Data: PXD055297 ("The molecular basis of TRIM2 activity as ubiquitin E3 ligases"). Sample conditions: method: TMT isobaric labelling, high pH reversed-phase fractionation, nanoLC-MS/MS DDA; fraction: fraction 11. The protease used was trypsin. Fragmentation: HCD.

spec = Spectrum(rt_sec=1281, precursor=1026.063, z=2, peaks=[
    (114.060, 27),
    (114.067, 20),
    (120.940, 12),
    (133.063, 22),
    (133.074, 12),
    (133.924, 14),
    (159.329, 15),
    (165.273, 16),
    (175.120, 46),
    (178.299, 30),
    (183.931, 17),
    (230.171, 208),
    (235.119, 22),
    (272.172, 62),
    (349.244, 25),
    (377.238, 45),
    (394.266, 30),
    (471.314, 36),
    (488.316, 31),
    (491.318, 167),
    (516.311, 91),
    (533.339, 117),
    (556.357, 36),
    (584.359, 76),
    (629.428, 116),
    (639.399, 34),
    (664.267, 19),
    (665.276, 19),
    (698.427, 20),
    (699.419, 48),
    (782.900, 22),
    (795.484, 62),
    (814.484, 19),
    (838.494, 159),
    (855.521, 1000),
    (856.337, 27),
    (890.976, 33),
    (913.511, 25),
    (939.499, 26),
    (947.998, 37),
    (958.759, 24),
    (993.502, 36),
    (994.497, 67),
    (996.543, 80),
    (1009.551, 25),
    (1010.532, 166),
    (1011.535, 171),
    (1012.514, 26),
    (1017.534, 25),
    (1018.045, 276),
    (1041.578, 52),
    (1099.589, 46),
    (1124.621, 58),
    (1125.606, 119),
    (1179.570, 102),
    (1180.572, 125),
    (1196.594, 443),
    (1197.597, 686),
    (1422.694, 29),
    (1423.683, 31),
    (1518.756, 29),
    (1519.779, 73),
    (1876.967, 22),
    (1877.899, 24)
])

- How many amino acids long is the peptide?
  Residue count: 13.

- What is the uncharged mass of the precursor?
  2050.111 Da, which is the difference m/z − 1.00728 multiplied by 2.

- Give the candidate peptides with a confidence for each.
  [TMT6plex]-FRPHQDADPEK[TMT6plex]PR
Certainty: 0.99
Other possibilities: none

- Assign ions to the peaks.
  175.120 = y1 | 272.172 = y2 | 629.428 = y3 | 855.521 = y5 | 1041.578 = y7 | 377.238 = b1 | 533.339 = b2 | 1010.532 = b6 | 1196.594 = b8 | 1422.694 = b10 | 838.494 = y5-17 | 516.311 = b2-17 | 993.502 = b6-17 | 1179.570 = b8-17 | 349.244 = a1 | 1017.534 = p-17^2+ | 235.119 = internal PH | 584.359 = internal PEK[TMT6plex] | 664.267 = internal PHQDAD | 230.171 = intact tag | 1011.535 = b6 isotope | 1180.572 = b8-17 isotope

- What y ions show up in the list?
  y1, y2, y3, y5 and y7.